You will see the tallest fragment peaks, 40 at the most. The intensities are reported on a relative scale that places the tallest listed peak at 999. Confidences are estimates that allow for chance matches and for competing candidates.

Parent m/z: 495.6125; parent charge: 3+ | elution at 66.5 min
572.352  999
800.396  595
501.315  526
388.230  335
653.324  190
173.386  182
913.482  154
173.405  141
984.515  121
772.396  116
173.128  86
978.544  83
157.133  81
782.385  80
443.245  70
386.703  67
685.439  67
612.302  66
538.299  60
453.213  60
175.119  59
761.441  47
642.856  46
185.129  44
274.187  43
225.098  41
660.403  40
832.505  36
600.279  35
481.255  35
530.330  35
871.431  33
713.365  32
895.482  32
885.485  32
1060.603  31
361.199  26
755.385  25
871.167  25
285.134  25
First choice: SLSHLDFLAINVR
Probability correct: 99%
Modifications: none | Elemental formula: C67H109N19O19 | Theoretical neutral mass: 1483.8147 Da | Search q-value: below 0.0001 | Protein: 50S ribosomal protein L25 (rplY, A0A0D8FUX0) | Protein's organism: Ferrimicrobium acidiphilum | Order not shown by the fragments: S1-L2, S3-L5
Fragment assignments:
157.133	int. LA-CO
173.128	a2
175.119	y1
185.129	int. LA
225.098	int. SH
274.187	y2
388.230	y3
453.213	int. SHLD
501.315	y4
538.299	b5
572.352	y5
642.856	y11²⁺
653.324	b6
685.439	y6
772.396	a7
782.385	b7-H2O
800.396	b7
832.505	y7
885.485	a8
913.482	b8
984.515	b9

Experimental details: The sample comes from Ferrimicrobium acidiphilum DSM 19497. Experimental condition: run type: fraction series; strain: DSM 19497; material: cells; fraction: basic reverse phase fraction 01. Enzymatic digestion was performed using trypsin. These are HCD spectra acquired on Orbitrap Fusion.